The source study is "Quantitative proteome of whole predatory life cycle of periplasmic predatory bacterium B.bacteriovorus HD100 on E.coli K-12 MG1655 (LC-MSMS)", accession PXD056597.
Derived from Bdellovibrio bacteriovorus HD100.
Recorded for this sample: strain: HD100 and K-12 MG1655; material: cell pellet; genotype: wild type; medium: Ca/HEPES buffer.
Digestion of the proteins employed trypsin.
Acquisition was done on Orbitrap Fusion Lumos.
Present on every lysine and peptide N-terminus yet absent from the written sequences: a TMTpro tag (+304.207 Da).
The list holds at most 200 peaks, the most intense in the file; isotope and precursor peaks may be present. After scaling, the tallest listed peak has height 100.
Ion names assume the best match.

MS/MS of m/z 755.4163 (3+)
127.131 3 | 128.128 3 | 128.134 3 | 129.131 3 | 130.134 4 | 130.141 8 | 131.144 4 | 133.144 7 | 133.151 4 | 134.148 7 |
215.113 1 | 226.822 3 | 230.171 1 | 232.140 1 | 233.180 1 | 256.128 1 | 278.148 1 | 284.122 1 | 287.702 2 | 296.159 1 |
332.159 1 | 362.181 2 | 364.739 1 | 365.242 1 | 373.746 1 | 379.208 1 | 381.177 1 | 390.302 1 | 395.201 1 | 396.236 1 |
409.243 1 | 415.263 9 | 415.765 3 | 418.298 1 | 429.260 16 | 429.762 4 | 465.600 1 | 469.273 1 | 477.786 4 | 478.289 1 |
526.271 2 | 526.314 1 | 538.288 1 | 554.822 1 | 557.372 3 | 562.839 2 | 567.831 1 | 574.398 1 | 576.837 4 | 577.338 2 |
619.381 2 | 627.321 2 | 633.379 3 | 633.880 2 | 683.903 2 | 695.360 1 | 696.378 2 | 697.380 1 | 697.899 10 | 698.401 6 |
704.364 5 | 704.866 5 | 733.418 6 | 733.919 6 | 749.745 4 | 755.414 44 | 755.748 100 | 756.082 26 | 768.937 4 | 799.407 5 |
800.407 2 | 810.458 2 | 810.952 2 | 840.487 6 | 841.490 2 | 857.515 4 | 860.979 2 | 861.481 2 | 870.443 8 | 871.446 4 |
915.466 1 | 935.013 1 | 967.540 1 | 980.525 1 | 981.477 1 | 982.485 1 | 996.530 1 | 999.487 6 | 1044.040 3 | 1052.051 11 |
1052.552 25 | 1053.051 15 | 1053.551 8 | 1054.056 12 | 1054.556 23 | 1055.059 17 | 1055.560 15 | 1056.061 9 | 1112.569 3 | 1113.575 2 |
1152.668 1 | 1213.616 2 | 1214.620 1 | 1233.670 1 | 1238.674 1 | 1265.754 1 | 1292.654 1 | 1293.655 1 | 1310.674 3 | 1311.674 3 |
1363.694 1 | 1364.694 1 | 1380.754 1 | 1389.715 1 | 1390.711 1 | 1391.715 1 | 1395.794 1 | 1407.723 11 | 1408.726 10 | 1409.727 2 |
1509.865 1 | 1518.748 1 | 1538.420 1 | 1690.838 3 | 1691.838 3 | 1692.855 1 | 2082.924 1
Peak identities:
ion	m/z
y2	232.14
y3	379.21
y4	526.27
y5	627.32
y7	799.41
y8	870.44
y9	999.49
y10	1112.57
y11	1213.62
y12	1310.67
y13	1407.72
y13++	704.36
y16	1690.84
b1	418.30
b2	574.40
b2++	287.70
b4++	364.74
b5	857.52
b5++	429.26
b6++	477.79
b7++	526.31
b8	1152.67
b8++	576.84
b9	1265.75
b9++	633.38
b10++	697.90
b11++	733.42
b12++	768.94
y2-NH3	215.11
y3-NH3	362.18
y9-H2O	981.48
y12-H2O	1292.65
y13-H2O	1389.72
y13-H2O++	695.36
y14-H2O	1518.75
y17-NH3++	915.47
b2-NH3	557.37
b5-NH3	840.49
b6-NH3++	469.27
b8-H2O++	567.83
b13-H2O++	810.46
b14-H2O++	860.98
b15-NH3++	935.01
a1	390.30
parent-NH3+++	749.75
parent+++	755.41
PPT-H2O internal	278.15
PGE internal	284.12
PPT internal	296.16
PGEP internal	381.18
PPTL internal	409.24
PPTLE internal	538.29
reporter ion	127.13
reporter ion	128.13
reporter ion	128.13
reporter ion	129.13
reporter ion	130.13
reporter ion	130.14
reporter ion	131.14
reporter ion	133.14
reporter ion	133.15
reporter ion	134.15
b4++ 13C	365.24
b5++ 13C	429.76
b6++ 13C	478.29
b8++ 13C	577.34
b9++ 13C	633.88
b10++ 13C	698.40
y13++ 13C	704.87
b11++ 13C	733.92
parent+++ 13C	755.75
parent+++ 13C2	756.08
y7 13C	800.41
b13-H2O++ 13C	810.95
b5-NH3 13C	841.49
b14-H2O++ 13C	861.48
y8 13C	871.45
y9-H2O 13C	982.49
y10 13C	1113.58
y11 13C	1214.62
y12-H2O 13C	1293.66
y12 13C	1311.67
y13 13C	1408.73
y13 13C2	1409.73
y16 13C	1691.84
y16 13C2	1692.86
Suggested sequence: LRPGEPPTLEAATTFFGR (very high, 99%)
Chemical formula: C97[13C]7H163N25[15N]2O29; Monoisotopic mass: 2263.2286 Da; Precursor error: -0.7 ppm; Intensity explained: 70%; Protein match: DNA-directed RNA polymerase subunit beta (rpoB, Q6MJ09); Taxon: Bdellovibrio bacteriovorus